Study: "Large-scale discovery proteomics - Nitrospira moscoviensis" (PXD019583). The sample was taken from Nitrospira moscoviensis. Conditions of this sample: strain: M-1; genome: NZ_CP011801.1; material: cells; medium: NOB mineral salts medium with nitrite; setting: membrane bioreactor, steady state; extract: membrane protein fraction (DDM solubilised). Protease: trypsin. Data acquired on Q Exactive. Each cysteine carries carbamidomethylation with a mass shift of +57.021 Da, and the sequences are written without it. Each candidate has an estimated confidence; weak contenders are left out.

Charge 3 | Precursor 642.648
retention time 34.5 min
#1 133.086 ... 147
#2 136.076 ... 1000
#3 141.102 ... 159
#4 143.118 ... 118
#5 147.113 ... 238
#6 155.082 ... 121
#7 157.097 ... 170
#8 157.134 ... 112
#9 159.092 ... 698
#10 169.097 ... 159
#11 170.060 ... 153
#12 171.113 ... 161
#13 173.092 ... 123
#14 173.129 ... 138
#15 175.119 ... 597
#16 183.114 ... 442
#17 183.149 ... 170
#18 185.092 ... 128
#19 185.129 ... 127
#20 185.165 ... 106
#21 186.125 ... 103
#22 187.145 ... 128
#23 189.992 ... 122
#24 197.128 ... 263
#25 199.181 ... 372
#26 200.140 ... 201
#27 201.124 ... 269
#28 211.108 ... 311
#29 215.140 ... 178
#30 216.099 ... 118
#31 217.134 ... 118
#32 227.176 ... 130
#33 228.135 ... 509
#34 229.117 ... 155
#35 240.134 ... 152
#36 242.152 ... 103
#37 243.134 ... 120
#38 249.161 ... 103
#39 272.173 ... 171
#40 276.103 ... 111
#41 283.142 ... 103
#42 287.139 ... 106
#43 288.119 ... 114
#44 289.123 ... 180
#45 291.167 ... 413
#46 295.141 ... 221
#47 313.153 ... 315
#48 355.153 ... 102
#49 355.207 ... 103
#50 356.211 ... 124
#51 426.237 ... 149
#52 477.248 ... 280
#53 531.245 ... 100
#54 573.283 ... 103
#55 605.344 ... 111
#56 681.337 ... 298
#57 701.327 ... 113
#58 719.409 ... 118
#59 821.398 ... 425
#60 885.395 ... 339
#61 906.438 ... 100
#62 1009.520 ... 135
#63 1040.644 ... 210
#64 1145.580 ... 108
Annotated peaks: W immonium at 159.092 | b2 at 228.135 | y8-CH4SO at 821.398 | y3 at 291.167 | y8 at 885.395 | int PSQ at 313.153 | b2-NH3 at 211.108 | y6 at 681.337 | y4 at 477.248 | y1 at 147.113 | int PSQ-H2O at 295.141 | a2 at 200.140 | int PSQI at 426.237 | int PSQIM[Oxidation]Q at 701.327
Proposed peptides: {"LNPSQIM[Oxidation]QLGM[Oxidation]GFWGSK": "high"}
Calculated mass: 1924.9175 Da; Backbone bonds with an ion: 6 of 16; Protein: Tetracenomycin polyketide synthesis 8-O-methyl transferase TcmO (tcmO, A0A0K2GC41); Protein's organism: Nitrospira moscoviensis; Order not shown by the fragments: L1-N2, P3-L9, G10-M11, G12-F13, G15-S16